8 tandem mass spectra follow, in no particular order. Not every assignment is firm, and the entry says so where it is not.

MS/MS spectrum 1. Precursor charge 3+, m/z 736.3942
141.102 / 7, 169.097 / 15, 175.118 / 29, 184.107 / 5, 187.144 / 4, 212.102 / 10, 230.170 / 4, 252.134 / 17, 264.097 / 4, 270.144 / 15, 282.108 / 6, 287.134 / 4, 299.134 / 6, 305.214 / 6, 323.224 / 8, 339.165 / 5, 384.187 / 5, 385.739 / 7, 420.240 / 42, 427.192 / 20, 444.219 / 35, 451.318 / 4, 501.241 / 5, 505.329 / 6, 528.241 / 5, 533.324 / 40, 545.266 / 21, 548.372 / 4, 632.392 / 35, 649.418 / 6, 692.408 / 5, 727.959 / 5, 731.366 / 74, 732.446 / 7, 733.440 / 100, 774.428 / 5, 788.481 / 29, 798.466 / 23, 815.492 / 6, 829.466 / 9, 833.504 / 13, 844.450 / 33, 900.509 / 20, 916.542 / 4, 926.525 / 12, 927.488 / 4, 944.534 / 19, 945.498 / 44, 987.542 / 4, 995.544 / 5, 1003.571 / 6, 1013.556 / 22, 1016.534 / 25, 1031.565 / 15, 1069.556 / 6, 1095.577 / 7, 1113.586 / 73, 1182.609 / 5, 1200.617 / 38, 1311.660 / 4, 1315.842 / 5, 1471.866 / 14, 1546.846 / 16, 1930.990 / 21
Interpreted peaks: 175.118 is y1 +R | 444.219 is y4 +PGD | 545.266 is y5 +T | 731.366 is y7 +SV | 844.450 is y8 +L | 945.498 is y9 +T | 1016.534 is y10 +A | 1113.586 is y11 +P | 1200.617 is y12 +S | 420.240 is b1 +[+304.2071]-D | 533.324 is b2 +I | 427.192 is y4-NH3 | 528.241 is y5-NH3 | 927.488 is y9-H2O | 1095.577 is y11-H2O | 1182.609 is y12-H2O | 1311.660 is y13-NH3 | 505.329 is a2 | 141.102 is int. PA-CO | 169.097 is int. PA | 252.134 is int. PAT-H2O | 270.144 is int. PAT | 384.187 is int. QSPA | 305.214 is whole tag
Candidate peptides:
1) [+304.2071]-DIIMTQSPATLSVTPGDR isolated at M+1 (firm, 98%)
Monoisotopic mass: 2205.1636 Da

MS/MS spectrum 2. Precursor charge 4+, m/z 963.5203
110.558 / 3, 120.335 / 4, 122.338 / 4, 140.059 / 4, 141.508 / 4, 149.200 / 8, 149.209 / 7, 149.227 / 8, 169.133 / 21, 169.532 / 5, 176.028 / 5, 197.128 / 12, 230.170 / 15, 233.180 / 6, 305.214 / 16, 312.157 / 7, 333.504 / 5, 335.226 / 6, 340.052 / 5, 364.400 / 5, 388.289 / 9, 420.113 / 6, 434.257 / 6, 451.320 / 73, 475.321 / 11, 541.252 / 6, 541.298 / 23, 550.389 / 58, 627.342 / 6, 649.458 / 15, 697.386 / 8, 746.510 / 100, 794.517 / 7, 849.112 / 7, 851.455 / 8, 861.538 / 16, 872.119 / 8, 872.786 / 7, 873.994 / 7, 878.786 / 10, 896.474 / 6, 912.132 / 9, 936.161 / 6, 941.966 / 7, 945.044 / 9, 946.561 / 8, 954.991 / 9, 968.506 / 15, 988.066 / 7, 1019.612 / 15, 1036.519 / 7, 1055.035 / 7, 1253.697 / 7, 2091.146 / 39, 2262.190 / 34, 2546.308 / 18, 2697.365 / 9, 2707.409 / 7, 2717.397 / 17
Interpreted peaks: 451.320 is y1 +K[+304.2071] | 550.389 is y2 +V | 649.458 is y3 +V | 746.510 is y4 +P | 861.538 is y5 +D | 1019.612 is y7 +SA | 434.257 is b1 +[+304.2071]-E | 1253.697 is b5 | 627.342 is b5++ | 988.066 is b9++ | 697.386 is b10+++ +N[+0.9840] | 2262.190 is b12 +GD | 849.112 is b15+++ +GPE | 169.133 is int. PV-CO | 197.128 is int. PV | 312.157 is int. DPV | 305.214 is whole tag
Candidate peptides:
1) [+304.2071]-EK[+304.2071]EEETK[+304.2071]TSN[+0.9840]GDGPESTVSADPVVK[+304.2071] (fair, 80%)
2) other (speculative, 20%)

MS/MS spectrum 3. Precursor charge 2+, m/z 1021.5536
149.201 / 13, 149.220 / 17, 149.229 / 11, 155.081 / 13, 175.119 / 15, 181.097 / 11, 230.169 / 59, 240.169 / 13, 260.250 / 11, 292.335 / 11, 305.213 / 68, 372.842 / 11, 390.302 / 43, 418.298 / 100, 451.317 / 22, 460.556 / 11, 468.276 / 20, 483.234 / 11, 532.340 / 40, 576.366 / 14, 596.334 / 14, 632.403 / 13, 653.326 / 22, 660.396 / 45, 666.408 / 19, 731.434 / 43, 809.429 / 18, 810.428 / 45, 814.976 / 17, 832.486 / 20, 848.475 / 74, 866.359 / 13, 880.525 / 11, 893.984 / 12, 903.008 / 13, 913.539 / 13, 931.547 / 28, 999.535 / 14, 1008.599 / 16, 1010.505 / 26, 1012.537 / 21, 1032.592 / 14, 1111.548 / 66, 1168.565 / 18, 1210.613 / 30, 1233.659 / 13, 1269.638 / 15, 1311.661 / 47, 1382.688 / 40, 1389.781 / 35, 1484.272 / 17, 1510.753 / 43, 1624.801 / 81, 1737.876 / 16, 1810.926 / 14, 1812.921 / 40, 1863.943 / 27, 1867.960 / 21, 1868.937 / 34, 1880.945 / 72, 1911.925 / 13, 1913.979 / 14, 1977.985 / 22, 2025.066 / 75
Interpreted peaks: 653.326 is y6 | 809.429 is y7 +R | 1010.505 is y9 +SN | 1111.548 is y10 +T | 1210.613 is y11 +V | 1311.661 is y12 +T | 1382.688 is y13 +A | 1510.753 is y14 +Q | 1624.801 is y15 +N | 418.298 is b1 +[+304.2071]-L | 532.340 is b2 +N | 660.396 is b3 +Q | 731.434 is b4 +A | 832.486 is b5 +T | 931.547 is b6 +V | 1032.592 is b7 +T | 1233.659 is b9 +SN | 1389.781 is b10 +R | 913.539 is b6-H2O | 893.984 is b14-NH3++ | 390.302 is a1 | 632.403 is a3 | 1012.537 is precursor-H2O++ | 155.081 is int. PG | 305.213 is whole tag
Candidate peptides:
1) [+304.2071]-LNQATVTSNRPGLFYG (firm, 99%)
Monoisotopic mass: 2041.0917 Da; Error: +0.4 ppm

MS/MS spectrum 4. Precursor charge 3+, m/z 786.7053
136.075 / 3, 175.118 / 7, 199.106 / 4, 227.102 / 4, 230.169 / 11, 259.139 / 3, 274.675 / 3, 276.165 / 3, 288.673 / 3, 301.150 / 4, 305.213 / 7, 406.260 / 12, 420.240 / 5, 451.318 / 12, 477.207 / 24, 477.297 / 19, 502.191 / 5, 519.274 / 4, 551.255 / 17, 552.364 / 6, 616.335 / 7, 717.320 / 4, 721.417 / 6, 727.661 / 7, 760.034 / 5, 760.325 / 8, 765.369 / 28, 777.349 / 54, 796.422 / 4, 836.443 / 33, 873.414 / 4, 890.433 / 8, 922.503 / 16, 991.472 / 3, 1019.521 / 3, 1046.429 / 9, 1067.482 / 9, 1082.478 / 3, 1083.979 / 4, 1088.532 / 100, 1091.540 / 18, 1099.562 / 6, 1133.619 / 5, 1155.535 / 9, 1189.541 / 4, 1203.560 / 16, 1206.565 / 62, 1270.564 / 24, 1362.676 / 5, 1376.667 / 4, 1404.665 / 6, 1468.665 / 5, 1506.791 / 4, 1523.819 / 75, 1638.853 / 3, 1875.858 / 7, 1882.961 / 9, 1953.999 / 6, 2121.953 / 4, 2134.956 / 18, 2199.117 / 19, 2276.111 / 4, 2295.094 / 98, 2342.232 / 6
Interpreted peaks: 175.118 is y1 +R | 276.165 is y2 +T | 551.255 is y4 +GW[+31.9898] | 777.349 is y6 +PE | 890.433 is y7 +L | 991.472 is y8 +T | 1088.532 is y9 +P | 1203.560 is y10 +D | 420.240 is b1 +[+304.2071]-D | 288.673 is b2++ +R | 1155.535 is b7 | 1270.564 is b8 +D | 1468.665 is b10 +PT | 259.139 is y2-NH3 | 477.207 is y3-NH3 | 760.325 is y6-NH3 | 873.414 is y7-NH3 | 616.335 is b3-NH3 | 1091.540 is b7-CH4SO | 1206.565 is b8-CH4SO | 1404.665 is b10-CH4SO | 1083.979 is b16-NH3++ | 765.369 is precursor-CH4SO+++ | 502.191 is int. PEGW[+31.9898] | 136.075 is Imm-Y | 305.213 is whole tag
Candidate peptides:
1) [+304.2071]-DRGPM[+15.9949]YDDPTLPEGW[+31.9898]TR (fair, 75%)
2) [+304.2071]-DRGP[+15.9949]MYDDPTLPEGW[+31.9898]TR (speculative, 15%)
Localization is not certain.

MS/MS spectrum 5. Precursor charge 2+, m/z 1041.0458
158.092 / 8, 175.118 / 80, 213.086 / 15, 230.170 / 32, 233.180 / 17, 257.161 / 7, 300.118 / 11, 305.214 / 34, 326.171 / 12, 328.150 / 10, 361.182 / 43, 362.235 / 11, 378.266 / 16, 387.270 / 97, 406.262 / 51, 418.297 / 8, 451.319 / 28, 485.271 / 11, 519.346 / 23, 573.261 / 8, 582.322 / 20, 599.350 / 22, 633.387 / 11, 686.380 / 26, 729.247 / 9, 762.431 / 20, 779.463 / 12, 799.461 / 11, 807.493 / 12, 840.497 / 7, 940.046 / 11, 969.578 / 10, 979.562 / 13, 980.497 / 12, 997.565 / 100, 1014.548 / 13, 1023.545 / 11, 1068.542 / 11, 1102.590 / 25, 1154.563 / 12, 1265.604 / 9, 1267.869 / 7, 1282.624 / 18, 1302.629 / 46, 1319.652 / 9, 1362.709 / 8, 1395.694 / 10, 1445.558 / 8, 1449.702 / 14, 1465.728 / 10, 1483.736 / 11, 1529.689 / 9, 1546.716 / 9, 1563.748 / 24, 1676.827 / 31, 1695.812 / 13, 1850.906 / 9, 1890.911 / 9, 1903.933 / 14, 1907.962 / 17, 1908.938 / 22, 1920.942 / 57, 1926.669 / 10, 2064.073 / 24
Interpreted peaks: 175.118 is y1 +R | 387.270 is y3 +LV | 599.350 is y5 +PD | 686.380 is y6 +S | 799.461 is y7 +I | 1014.548 is y9 +SQ | 1319.652 is y11 +W[+31.9898]S | 406.262 is b1 +[+304.2071]-T | 519.346 is b2 +L | 633.387 is b3 +N | 762.431 is b4 +E | 980.497 is b5 +W[+31.9898] | 1154.563 is b7 +SS | 1282.624 is b8 +Q | 1395.694 is b9 +I | 158.092 is y1-NH3 | 257.161 is y2-NH3 | 485.271 is y4-NH3 | 582.322 is y5-NH3 | 1302.629 is y11-NH3 | 1265.604 is b8-NH3 | 378.266 is a1 | 213.086 is int. PD | 300.118 is int. SPD | 326.171 is int. PDL | 305.214 is whole tag
Candidate peptides:
1) [+304.2071]-TLNEW[+31.9898]SSQISPDLVR (good, 90%)
Monoisotopic mass: 2080.0761 Da; Error: +0.4 ppm

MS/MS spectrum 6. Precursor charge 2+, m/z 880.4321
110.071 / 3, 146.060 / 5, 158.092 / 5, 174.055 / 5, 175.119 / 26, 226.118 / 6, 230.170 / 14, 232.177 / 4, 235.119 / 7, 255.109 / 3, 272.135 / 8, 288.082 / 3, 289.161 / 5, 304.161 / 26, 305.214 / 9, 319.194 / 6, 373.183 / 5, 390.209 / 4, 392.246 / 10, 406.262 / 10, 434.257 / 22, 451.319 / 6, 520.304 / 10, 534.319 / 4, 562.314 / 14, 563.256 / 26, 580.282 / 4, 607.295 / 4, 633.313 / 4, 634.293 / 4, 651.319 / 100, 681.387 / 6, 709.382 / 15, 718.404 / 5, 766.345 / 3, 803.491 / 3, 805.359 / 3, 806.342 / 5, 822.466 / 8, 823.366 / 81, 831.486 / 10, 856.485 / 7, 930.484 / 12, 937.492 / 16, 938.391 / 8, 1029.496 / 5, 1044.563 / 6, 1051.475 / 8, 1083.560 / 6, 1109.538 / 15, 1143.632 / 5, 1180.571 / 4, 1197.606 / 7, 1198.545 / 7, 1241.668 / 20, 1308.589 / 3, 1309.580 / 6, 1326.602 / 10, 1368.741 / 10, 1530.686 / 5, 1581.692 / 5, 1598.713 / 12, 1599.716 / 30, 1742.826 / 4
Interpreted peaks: 175.119 is y1 +R | 289.161 is y2 +N | 390.209 is y3 +T | 580.282 is y4 +W[+3.9949] | 651.319 is y5 +A | 766.345 is y6 +D | 823.366 is y7 +G | 938.391 is y8 +D | 1051.475 is y9 +L | 1198.545 is y10 +F | 1326.602 is y11 +Q | 434.257 is b1 +[+304.2071]-E | 562.314 is b2 +Q | 709.382 is b3 +F | 822.466 is b4 +L | 937.492 is b5 +D | 1109.538 is b7 +GD | 1180.571 is b8 +A | 158.092 is y1-NH3 | 272.135 is y2-NH3 | 373.183 is y3-NH3 | 563.256 is y4-NH3 | 633.313 is y5-H2O | 634.293 is y5-NH3 | 805.359 is y7-H2O | 806.342 is y7-NH3 | 1308.589 is y11-H2O | 1309.580 is y11-NH3 | 406.262 is a1 | 534.319 is a2 | 681.387 is a3 | 288.082 is int. DGD | 305.214 is whole tag
Candidate peptides:
1) [+304.2071]-EQFLDGDAW[+3.9949]TNR (good, 90%)
Monoisotopic mass: 1758.8498 Da; Error: -0.1 ppm

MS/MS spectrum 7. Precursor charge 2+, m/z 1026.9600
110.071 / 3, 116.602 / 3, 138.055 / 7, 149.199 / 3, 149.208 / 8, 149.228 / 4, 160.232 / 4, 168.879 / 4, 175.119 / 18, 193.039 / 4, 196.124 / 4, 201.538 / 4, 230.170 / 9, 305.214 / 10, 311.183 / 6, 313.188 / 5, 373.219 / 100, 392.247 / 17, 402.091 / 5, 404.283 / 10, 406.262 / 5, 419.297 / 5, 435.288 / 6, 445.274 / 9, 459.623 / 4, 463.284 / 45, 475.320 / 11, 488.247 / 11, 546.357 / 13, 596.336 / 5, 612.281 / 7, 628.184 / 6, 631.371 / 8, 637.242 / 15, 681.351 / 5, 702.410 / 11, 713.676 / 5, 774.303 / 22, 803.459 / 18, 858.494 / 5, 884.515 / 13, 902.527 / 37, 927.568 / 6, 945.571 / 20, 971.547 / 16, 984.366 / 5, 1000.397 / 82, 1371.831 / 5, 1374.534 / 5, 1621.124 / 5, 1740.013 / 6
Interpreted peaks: 175.119 is y1 +R | 373.219 is y3 +PT | 488.247 is y4 +D | 637.242 is y5 +C[+45.9877] | 774.303 is y6 +H | 1000.397 is y8 +PE | 392.247 is b1 +[+304.2071]-S | 463.284 is b2 +A | 631.371 is b4 +PA | 702.410 is b5 +A | 803.459 is b6 +T | 902.527 is b7 +V | 445.274 is b2-H2O | 884.515 is b7-H2O | 435.288 is a2 | 402.091 is int. HC[+45.9877]D | 628.184 is int. PEHC[+45.9877]D | 110.071 is Imm-H | 305.214 is whole tag
Candidate peptides:
1) [+304.2071]-SAPAATVC[+45.9877]PEHC[+45.9877]DPTR isolated at M+2 (good, 90%)

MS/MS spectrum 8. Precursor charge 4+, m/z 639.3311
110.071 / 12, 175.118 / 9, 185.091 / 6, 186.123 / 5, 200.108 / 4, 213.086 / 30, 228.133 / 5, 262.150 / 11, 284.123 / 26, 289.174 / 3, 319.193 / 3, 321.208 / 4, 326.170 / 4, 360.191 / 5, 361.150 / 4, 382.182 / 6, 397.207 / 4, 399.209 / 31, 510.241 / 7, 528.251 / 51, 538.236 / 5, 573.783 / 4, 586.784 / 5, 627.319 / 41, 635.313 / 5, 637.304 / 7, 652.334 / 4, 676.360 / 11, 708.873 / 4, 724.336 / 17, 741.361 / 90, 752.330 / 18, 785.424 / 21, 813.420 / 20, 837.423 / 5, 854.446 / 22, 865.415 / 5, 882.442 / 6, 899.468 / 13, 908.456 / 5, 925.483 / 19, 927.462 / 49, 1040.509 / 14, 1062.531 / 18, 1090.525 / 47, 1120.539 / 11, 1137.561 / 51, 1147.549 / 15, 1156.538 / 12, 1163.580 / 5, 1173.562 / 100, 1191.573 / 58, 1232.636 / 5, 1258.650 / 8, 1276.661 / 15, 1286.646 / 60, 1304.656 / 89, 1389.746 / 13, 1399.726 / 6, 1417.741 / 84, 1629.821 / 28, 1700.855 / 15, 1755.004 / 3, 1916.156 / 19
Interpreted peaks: 175.118 is y1 +R | 262.150 is y2 +S | 399.209 is y3 +H | 200.108 is y3++ | 528.251 is y4 +E | 627.319 is y5 +V | 741.361 is y6 +N | 854.446 is y7 +L | 925.483 is y8 +A | 1040.509 is y9 +D | 1137.561 is y10 +P | 676.360 is b3 +[+304.2071]-Q[-17.0265]PY | 813.420 is b4 +H | 927.462 is b5 +N | 1090.525 is b6 +Y | 1191.573 is b7 +T | 1304.656 is b8 +L | 1417.741 is b9 +L | 1629.821 is b11 +PD | 1700.855 is b12 +A | 382.182 is y3-NH3 | 510.241 is y4-H2O | 724.336 is y6-NH3 | 837.423 is y7-NH3 | 908.456 is y8-NH3 | 1120.539 is y10-NH3 | 1232.636 is y11-H2O | 1173.562 is b7-H2O | 1286.646 is b8-H2O | 1399.726 is b9-H2O | 785.424 is a4 | 899.468 is a5 | 1062.531 is a6 | 1163.580 is a7 | 1276.661 is a8 | 1389.746 is a9 | 185.091 is int. PD-CO | 213.086 is int. PD | 228.133 is int. LN | 284.123 is int. PDA | 326.170 is int. LPD | 397.207 is int. LPDA | 110.071 is Imm-H
Candidate peptides:
1) [+304.2071]-Q[-17.0265]PYHNYTLLPDALNVEHSR (fair, 65%)
2) other (speculative, 35%)

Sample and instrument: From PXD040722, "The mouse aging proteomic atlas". This sample is of Mus musculus origin. Proteolytic enzyme: trypsin. The mass spectrometer used for acquisition was Orbitrap Fusion Lumos.